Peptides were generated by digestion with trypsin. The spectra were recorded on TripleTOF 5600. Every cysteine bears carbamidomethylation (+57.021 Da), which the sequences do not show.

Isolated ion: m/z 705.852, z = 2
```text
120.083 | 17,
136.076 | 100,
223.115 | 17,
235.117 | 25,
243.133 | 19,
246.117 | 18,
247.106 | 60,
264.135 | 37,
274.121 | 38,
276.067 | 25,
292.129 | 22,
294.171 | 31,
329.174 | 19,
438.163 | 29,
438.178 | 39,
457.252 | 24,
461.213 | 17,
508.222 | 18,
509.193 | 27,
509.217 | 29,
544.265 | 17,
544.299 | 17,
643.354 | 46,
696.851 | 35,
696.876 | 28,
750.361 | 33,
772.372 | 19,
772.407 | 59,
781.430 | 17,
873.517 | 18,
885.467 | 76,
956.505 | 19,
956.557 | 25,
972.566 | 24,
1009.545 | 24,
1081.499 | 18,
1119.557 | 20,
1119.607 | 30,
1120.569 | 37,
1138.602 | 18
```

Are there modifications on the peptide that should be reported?
Negative.

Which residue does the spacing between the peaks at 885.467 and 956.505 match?
The gap amounts to 71.038; the matching residue is alanine (A) at residue mass 71.037.

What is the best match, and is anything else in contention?
QYYALEVSYFK
How sure: firm
Other contenders: n/a

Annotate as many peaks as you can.
y3	457.252
y5	643.354
y7	885.467
y8	956.505
y9	1119.557
b2	292.129
b2-H2O	274.121
b3-NH3	438.163
b4-H2O	508.222
b6-H2O	750.361
a2	264.135
parent-H2O²⁺	696.851
internal LE	243.133
Imm-F	120.083
Imm-Y	136.076

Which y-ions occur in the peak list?
y3, y5, y7, y8 and y9.